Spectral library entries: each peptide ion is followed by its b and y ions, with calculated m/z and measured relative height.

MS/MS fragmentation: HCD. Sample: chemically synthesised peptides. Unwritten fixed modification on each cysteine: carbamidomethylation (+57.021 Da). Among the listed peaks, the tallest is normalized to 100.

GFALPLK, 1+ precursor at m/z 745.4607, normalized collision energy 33
147.113 16 y1
205.097 19 b2
260.197 8 y2
276.134 57 b3
357.250 100 y3
389.218 4 b4
470.334 9 y4
486.271 5 b5
541.371 3 y5
599.355 2 b6

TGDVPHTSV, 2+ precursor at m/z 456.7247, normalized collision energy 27
118.086 3 y1
159.076 41 b2
205.118 5 y2
274.103 69 b3
306.166 3 y3
354.669 2 b7^2+
373.172 9 b4
398.185 4 b8^2+
406.201 2 y8^2+
443.225 10 y4
540.278 100 y5
607.283 6 b6
639.346 22 y6
708.331 2 b7
754.373 34 y7
795.363 3 b8
811.394 37 y8

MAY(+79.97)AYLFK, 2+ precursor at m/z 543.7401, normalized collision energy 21
147.113 19 y1
203.085 47 b2
294.181 22 y2
407.265 10 y3
446.115 16 b3
478.220 29 y7^2+
517.152 11 b4
570.329 11 y4
641.366 17 y5
680.215 11 b5
793.299 15 b6
884.395 100 y6
940.367 7 b7
955.432 95 y7

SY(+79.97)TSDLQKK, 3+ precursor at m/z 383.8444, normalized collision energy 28
147.113 42 y1
258.679 41 y4^2+
275.208 32 y2
331.069 100 b2
359.708 15 y6^2+
403.266 28 y3
410.232 33 y7^2+
432.117 41 b3
516.350 31 y4
519.149 7 b4
531.747 12 y8^2+
631.377 32 y5
634.176 28 b5
718.409 36 y6
819.457 3 y7

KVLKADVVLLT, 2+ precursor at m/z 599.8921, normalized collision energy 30
120.066 14 y1
228.171 6 b2
233.150 59 y2
341.255 20 b3
346.234 4 y3
377.745 5 b7^2+
427.279 25 b8^2+
469.350 8 b4
483.821 67 b9^2+
540.363 20 b10^2+
655.414 7 b6
754.482 16 b7
853.551 57 b8
966.635 100 b9
971.614 2 y9
1070.682 1 y10
1079.719 7 b10

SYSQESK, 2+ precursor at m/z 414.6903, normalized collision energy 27
147.113 5 y1
234.145 13 y2
251.103 15 b2
363.187 7 y3
371.174 3 y6^2+
491.246 4 y4
578.278 100 y5
741.341 7 y6

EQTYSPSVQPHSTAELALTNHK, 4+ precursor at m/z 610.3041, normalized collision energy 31
147.113 5 y1
250.135 4 y4^2+
258.108 38 b2
284.172 18 y2
306.677 9 y5^2+
342.195 13 y6^2+
359.156 8 b3
398.215 15 y3
398.737 11 y7^2+
473.584 5 y13^3+
498.777 2 y9^2+
499.262 62 y4
549.293 3 y15^3+
578.304 5 y16^3+
592.817 4 y11^2+
610.655 100 y17^3+
612.346 63 y5
639.666 29 y18^3+
661.347 23 y12^2+
683.383 62 y6
709.873 78 y13^2+
773.902 10 y14^2+
796.468 19 y7
823.436 15 y15^2+
866.952 37 y16^2+
878.413 6 b16^2+
915.479 52 y17^2+
925.510 11 y8
958.995 29 y18^2+
996.547 10 y9
1097.595 7 y10
1184.627 13 y11
1418.739 18 y13

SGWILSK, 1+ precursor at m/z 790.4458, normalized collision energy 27
147.113 14 y1
234.145 26 y2
331.140 97 b3
347.229 67 y3
444.224 100 b4
460.313 23 y4
557.308 51 b5
644.340 25 b6
646.392 6 y5

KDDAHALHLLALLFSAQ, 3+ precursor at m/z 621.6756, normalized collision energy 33
147.076 96 y1
218.114 31 y2
244.129 4 b2
305.146 7 y3
359.156 1 b3
444.720 6 b8^2+
452.214 2 y4
501.262 13 b9^2+
557.804 20 b10^2+
567.252 2 b5
593.322 84 b11^2+
638.289 1 b6
649.864 100 b12^2+
706.406 60 b13^2+
751.373 2 b7
779.941 15 b14^2+
823.457 7 b15^2+
858.975 3 b16^2+
888.432 2 b8
1001.516 3 b9
1114.600 1 b10
1185.637 2 b11
1298.722 2 b12

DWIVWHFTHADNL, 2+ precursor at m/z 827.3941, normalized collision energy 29
132.102 12 y1
246.145 7 y2
302.114 100 b2
415.198 69 b3
477.725 4 y8^2+
514.266 18 b4
569.268 18 y5
570.765 7 y9^2+
611.793 18 b9^2+
620.299 6 y10^2+
647.312 6 b10^2+
670.315 10 y6
676.841 7 y11^2+
700.345 6 b5
704.825 19 b11^2+
761.847 20 b12^2+
817.384 13 y7
837.404 7 b6
954.443 29 y8
984.473 6 b7
1085.520 6 b8
1140.522 35 y9
1222.579 8 b9
1239.591 26 y10
1352.675 8 y11